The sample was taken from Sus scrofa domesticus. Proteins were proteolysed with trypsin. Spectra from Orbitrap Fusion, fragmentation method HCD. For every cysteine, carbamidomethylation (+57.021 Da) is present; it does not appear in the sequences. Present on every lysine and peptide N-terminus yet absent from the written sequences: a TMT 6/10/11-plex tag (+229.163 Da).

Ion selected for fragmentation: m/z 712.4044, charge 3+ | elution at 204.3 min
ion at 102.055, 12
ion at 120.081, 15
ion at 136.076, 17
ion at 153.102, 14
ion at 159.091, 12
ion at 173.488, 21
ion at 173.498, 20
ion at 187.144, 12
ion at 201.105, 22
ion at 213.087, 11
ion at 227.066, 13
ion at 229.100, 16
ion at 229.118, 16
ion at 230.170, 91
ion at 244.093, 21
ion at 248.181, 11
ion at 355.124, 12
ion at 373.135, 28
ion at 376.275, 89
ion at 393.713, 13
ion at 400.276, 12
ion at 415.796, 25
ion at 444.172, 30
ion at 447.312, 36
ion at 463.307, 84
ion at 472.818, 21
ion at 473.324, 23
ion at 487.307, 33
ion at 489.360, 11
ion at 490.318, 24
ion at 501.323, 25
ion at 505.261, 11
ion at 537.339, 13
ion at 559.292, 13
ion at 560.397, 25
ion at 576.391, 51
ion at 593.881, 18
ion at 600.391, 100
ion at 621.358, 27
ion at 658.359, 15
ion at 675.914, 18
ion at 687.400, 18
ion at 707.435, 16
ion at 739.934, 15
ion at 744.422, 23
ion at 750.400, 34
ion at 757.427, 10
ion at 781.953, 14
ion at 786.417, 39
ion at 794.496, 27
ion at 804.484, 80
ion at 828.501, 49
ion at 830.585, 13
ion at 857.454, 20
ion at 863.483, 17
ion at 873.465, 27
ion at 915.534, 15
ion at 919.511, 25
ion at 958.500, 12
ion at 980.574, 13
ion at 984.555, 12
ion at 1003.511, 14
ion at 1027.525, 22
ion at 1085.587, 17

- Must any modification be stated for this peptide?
  No.

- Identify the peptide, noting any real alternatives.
  GSLLIDSSTIDPMISK, probability 99%

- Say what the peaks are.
  y1 = 376.275; y2 = 463.307; y3 = 576.391; y4 = 707.435; y5 = 804.484; y6 = 919.511; b3 = 487.307; b4 = 600.391; b6 = 828.501; b7 = 915.534; b8-H2O = 984.555; intact tag = 230.170
Another precursor seems to contribute: LEEAGGATSVQIEMNK (3+, m/z 712.39): y2 = 490.318; y3 = 621.358; y4 = 750.400; b6 = 786.417; b7 = 857.454; y5 = 863.483; b8 = 958.500